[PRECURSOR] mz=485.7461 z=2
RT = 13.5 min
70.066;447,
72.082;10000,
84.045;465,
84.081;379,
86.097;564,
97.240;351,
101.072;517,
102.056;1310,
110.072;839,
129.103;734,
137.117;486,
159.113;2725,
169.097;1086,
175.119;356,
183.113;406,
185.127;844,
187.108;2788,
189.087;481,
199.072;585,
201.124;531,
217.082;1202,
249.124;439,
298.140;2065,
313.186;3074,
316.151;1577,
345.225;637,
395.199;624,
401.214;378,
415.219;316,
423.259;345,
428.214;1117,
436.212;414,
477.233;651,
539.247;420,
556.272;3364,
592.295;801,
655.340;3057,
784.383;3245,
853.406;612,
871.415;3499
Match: VSEVQDQR(+10)
Confidence: secure
Modified residues: a heavy SILAC label on R8; Chemical formula: C32[13C]6H65N9[15N]4O16; Monoisotopic mass: 969.4755 Da; Precursor error: +2.2 ppm; Bond coverage: 7 of 7; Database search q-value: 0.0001; Organism: Drosophila melanogaster; Precursor neutral mass: 969.478 Da; Residues the ladder does not order: none
Peak annotations: {"y1+": 185.127, "y2+": 313.186, "y3+": 428.214, "y4+": 556.272, "y5+": 655.340, "y6+": 784.383, "y7+": 871.415, "y7++": 436.212, "b2+": 187.108, "b3+": 316.151, "b4+": 415.219, "y4-NH3+": 539.247, "y7-H2O+": 853.406, "b2-H2O+": 169.097, "b3-H2O+": 298.140, "a2+": 159.113, "p-NH3++": 477.233, "int(SE-CO)": 189.087, "int(SE-H2O)": 199.072, "int(SE)": 217.082, "V immonium": 72.082, "E-H2O immonium": 84.045, "Q immonium": 101.072, "E immonium": 102.056}

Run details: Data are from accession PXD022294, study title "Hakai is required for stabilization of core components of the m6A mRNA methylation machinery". Taxonomy: Drosophila melanogaster. Recorded for this sample: strain: S2R+; material: cells; silac mix: Hakai knockdown (heavy) vs lacZ control knockdown (light), forward. Digestion was done with trypsin. Recorded with HCD fragmentation (instrument: Q Exactive Plus).